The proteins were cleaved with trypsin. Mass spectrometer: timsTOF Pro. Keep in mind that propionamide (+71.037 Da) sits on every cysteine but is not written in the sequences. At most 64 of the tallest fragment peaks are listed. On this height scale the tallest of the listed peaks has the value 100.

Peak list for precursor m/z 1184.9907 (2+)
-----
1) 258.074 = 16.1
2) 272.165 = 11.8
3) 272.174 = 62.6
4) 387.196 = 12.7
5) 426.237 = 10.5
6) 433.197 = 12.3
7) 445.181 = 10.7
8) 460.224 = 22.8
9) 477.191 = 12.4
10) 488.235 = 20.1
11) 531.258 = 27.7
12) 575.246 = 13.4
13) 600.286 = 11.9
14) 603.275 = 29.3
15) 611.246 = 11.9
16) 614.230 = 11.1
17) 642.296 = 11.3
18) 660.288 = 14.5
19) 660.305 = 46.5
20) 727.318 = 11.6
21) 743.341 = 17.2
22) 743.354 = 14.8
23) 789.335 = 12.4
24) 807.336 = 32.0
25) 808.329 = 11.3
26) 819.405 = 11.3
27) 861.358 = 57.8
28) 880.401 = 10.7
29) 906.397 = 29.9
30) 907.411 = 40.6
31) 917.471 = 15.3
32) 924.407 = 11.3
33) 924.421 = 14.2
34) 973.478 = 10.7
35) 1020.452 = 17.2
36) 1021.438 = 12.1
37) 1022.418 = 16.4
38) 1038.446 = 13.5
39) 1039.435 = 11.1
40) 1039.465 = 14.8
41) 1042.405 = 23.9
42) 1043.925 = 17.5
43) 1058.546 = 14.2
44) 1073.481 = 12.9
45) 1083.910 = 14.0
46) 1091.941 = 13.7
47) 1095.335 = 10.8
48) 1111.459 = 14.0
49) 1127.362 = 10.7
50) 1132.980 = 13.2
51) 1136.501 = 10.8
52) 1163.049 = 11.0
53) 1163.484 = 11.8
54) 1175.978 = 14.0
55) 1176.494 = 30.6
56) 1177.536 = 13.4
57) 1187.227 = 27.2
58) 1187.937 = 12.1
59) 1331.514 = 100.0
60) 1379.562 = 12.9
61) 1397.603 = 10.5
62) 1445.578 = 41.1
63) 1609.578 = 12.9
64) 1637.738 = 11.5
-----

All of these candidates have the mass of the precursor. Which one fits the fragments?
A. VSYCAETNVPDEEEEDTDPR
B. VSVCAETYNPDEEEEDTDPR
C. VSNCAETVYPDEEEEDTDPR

B, i.e. VSVCAETYNPDEEEEDTDPR.

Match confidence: 99%
Assignments: 272.174 -> y2, 387.196 -> y3, 460.224 -> b4, 531.258 -> b5, 603.275 -> y5, 642.296 -> b6-H2O, 660.305 -> b6, 743.341 -> b7-H2O, 861.358 -> y7, 906.397 -> b8-H2O, 924.407 -> b8, 1020.452 -> b9-H2O, 1021.438 -> b9-NH3, 1038.446 -> b9, 1042.405 -> y17++, 1091.941 -> y18++, 1175.978 -> precursor-H2O++, 1176.494 -> precursor-NH3++, 1331.514 -> y11, 1379.562 -> b12, 1445.578 -> y12